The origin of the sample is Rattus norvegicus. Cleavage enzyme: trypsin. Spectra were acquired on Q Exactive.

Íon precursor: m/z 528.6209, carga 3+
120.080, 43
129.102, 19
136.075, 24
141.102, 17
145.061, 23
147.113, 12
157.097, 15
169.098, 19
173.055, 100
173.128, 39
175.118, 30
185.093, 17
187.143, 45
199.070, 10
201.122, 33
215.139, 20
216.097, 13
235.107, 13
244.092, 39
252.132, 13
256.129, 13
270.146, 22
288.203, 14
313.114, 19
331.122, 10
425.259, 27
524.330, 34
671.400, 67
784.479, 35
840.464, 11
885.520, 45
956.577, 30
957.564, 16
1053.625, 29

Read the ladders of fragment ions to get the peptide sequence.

The precursor at m/z 528.6209, charge 3+, has a neutral mass of 1582.841 Da.

Start at 19.018 (water plus a proton) and follow the y series from the C-terminus:
y1 175.118: +156.100 = R
y2 288.203: +113.085 = L/I
y3 425.259: +137.056 = H
y4 524.330: +99.071 = V
y5 671.400: +147.070 = F
y6 784.479: +113.079 = L/I
y7 885.520: +101.041 = T
y8 956.577: +71.057 = A
y9 1053.625: +97.048 = P
What is left from the last y ion to MH+: 530.22 = a gap, left open

b series from the N-terminal end, starting value H+ (1.007):
b2 173.055: +172.048 = possibly D + G (order not shown)
b3 244.092: +71.037 = A
b4 331.122: +87.030 = S

Given the precursor mass, the b ion at 331.122 and the y ion at 1053.625 break bonds that are 200.11 apart: possibly L/I + S, or T + V (order not shown)

What the steps support is <172.048>AS<200.11>PATLFVHLR; they leave the rest open. L stands for leucine or isoleucine, which have the same mass.

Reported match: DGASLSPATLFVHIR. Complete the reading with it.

172.048: DG, 172.048 by calculation
200.11: LS, 200.116 by calculation
The peptide's calculated mass is 1582.847 Da.

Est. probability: 99%
Fragment matches: y1 at 175.118 | y2 at 288.203 | y3 at 425.259 | y4 at 524.330 | y5 at 671.400 | y6 at 784.479 | y7 at 885.520 | y8 at 956.577 | y9 at 1053.625 | b2 at 173.055 | b3 at 244.092 | b4 at 331.122 | b4-H2O at 313.114 | a2 at 145.061 | a3 at 216.097 | int PA-CO at 141.102 | int SP-CO at 157.097 | int PA at 169.098 | int SL-CO at 173.128 | int SP at 185.093 | int TL-CO at 187.143 | int SL at 201.122 | int TL at 215.139 | int PAT-H2O at 252.132 | int SPA at 256.129 | int PAT at 270.146 | imm. F at 120.080